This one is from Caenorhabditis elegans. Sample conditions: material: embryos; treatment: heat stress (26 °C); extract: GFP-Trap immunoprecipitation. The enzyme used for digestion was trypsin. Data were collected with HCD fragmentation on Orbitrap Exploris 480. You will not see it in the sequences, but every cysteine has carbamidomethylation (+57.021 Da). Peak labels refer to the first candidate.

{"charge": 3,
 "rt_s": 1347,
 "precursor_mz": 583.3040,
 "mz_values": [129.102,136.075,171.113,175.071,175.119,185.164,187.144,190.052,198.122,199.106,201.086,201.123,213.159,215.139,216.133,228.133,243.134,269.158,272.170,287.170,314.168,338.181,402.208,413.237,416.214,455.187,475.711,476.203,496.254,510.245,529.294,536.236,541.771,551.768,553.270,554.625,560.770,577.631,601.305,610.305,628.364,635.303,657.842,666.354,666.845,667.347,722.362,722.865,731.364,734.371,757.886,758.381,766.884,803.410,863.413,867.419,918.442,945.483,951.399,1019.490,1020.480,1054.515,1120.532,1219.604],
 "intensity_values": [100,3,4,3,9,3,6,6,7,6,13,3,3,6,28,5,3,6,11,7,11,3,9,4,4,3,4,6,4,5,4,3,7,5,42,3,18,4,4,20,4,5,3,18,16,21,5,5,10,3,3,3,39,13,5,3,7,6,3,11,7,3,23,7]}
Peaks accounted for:
ion	m/z
y1 +R	175.119
y2 +Y	338.181
y4 +SA	496.254
y5 +G	553.270
y6 +I	666.354
y7 +H	803.410
y7²⁺	402.208
y8 +D	918.442
y9 +T	1019.490
y9²⁺	510.245
y10 +T	1120.532
y10²⁺	560.770
y11 +V	1219.604
y11²⁺	610.305
y12²⁺ +I	666.845
y13²⁺ +E	731.364
y14²⁺ +A	766.884
b2 +SK	216.133
b3 +A	287.170
b4 +E	416.214
b5 +I	529.294
b6 +V	628.364
b9 +TTD	945.483
b10²⁺ +H	541.771
y5-NH3	536.236
y10-H2O²⁺	551.768
y11-H2O²⁺	601.305
y12-H2O²⁺	657.842
y13-H2O²⁺	722.362
y14-H2O²⁺	757.886
y14-NH3²⁺	758.381
b2-H2O	198.122
b2-NH3	199.106
b3-H2O	269.158
precursor-NH3³⁺	577.631
internal IG	171.113
internal IV-CO	185.164
internal AE	201.086
internal VT	201.123
internal IV	213.159
internal EI-CO	215.139
internal EI	243.134
internal AEI	314.168
internal AEIV	413.237
internal TTDH	455.187
immonium Y	136.075
y12²⁺ isotope	667.347
y13-H2O²⁺ isotope	722.865
Interpretation: SKAEIVTTDHIGSAYR (prob. 99%)
Modified residues: none; Elemental formula: C75H122N22O26; Theoretical neutral mass: 1746.8901 Da; Precursor error: +0.1 ppm; Cleavages seen: 13 of 15; Neutral mass: 1746.890 Da